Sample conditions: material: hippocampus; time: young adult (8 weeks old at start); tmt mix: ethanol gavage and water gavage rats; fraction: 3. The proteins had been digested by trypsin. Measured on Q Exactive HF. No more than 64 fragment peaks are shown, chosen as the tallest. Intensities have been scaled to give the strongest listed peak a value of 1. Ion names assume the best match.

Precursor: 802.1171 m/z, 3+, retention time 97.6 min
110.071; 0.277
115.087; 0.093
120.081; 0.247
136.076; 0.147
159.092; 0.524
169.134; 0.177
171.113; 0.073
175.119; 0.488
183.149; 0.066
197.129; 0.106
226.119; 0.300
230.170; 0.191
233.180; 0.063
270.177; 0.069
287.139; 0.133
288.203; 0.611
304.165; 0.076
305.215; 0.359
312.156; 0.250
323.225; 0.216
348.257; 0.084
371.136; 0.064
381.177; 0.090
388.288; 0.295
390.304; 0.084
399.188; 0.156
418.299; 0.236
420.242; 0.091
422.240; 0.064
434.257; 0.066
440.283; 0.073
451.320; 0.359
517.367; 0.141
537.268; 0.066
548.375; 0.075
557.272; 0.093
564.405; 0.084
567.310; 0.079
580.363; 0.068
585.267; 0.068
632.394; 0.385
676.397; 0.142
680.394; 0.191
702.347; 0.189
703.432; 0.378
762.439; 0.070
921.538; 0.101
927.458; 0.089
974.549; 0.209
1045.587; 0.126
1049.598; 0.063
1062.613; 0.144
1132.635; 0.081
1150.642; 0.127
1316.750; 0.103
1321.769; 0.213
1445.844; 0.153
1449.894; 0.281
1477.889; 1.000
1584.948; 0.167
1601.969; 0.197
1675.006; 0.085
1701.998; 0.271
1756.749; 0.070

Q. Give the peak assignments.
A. 159.092 immonium W, 304.165 y_2, 305.215 cleaved tag, 312.156 int(PVD), 390.304 a_1, 399.188 int(PVDS), 418.299 b_1, 422.240 int(PQPV), 517.367 b_2, 537.268 int(PQPVD), 585.267 int(PVDSW), 632.394 b_3, 676.397 int(GDAK(+304.21)), 702.347 y_6, 703.432 b_4, 927.458 y_8, 974.549 b_7, 1045.587 b_8, 1449.894 a_9, 1477.889 b_9

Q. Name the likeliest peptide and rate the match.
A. (+304.21)-LVDAVGDAK(+304.21)PQPVDSWV (secure, 99%)

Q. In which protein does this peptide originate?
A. RCG36779 (rCG_36779, A6JSG8), residues 946 to 962 (not unique: other genes encoding it, 1).

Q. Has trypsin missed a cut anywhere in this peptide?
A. No.